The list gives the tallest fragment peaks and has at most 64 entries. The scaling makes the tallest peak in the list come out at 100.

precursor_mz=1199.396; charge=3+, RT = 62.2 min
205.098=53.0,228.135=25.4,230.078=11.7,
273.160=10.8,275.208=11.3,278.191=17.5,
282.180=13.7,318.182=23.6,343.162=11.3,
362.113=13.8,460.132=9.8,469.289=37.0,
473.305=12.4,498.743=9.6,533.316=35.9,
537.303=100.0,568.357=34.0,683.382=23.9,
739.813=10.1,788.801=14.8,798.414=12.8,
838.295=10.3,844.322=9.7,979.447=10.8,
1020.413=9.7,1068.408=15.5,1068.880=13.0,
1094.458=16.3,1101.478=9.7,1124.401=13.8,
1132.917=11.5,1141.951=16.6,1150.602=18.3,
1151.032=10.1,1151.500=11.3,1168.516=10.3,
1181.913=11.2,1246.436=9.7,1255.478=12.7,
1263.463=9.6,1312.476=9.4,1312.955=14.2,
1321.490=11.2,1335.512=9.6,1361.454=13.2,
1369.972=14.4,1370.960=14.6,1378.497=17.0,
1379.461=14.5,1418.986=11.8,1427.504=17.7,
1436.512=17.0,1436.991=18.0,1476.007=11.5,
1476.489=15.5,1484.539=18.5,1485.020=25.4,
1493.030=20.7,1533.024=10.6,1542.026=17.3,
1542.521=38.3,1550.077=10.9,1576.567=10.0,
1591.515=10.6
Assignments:
m/z 275.208: y2 +KK
m/z 469.289: y4 +GH
m/z 568.357: y5 +V
m/z 683.382: y6 +D
m/z 798.414: y7 +D
m/z 1094.458: y9 +S(+79.97)E
m/z 205.098: b2 +GF
m/z 318.182: b3 +I
m/z 498.743: y9-98(2+)
m/z 1168.516: y11-98
m/z 1335.512: y12-98
m/z 1181.913: y21-98(2+)
m/z 1361.454: y24-98(2+)
m/z 1476.489: y26-98(2+)
m/z 343.162: internal-IND
m/z 460.132: internal-NDDD
Interpretation: GFINDDDDEDEGEEDEGS(+79.97)DS(+79.97)GDS(+79.97)EDDVGHKK (leaning)
Neutral mass: 3595.166 Da

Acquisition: organism=Homo sapiens. The sample: strain: Jurkat (CD22BBz CAR clone) co-incubated with NALM6; material: cells; time: 15 min co-incubation; extract: phosphopeptides (TiO2 and Fe-NTA enrichment); fraction: high pH fraction 6. Cleaved with trypsin. Setup: Q Exactive HF-X, HCD.